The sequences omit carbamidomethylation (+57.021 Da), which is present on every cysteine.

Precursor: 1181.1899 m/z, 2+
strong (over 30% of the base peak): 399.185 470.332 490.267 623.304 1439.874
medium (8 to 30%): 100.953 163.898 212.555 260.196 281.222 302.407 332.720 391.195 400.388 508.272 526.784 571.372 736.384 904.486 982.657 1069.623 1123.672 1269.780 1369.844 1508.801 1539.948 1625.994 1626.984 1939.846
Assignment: [Gln->pyro-Glu]-QLPSVDISVAVATDKGLITPIIK
Certainty: very likely
Mods: cyclisation to pyroglutamate on the N-terminus
Precursor mass error: +3.6 ppm
Matched intensity: 69%
From protein: Pyruvate dehydrogenase protein X component, mitochondrial (Pdhx, Q8BKZ9)
Precursor neutral mass: 2360.365 Da
Order taken from the database: Q1-V5, S8-V9, A10-V11, A12-D14, K15-I18, P20-I21, I22-K23
Fragment matches:
ion	m/z
PSVD internal	399.185
b6	623.304
y4	470.332
y14	1439.874
b5-H2O	490.267
y16 iso1	1626.984
y12	1269.780
b5	508.272
y2	260.196
b7	736.384
y16	1625.994
y9	982.657
b4-H2O	391.195
b9-H2O	904.486
y5	571.372

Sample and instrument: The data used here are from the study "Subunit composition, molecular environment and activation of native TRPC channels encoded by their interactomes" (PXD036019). The study covers Mus musculus and Rattus norvegicus. The sample: material: brain plasma membrane-enriched fraction; genotype: TRPC1 knockout; treatment: affinity purification with anti-TRPC1 antibodies (1A+1B); extract: solubilised in ComplexioLyte CL-91. The protease here was trypsin.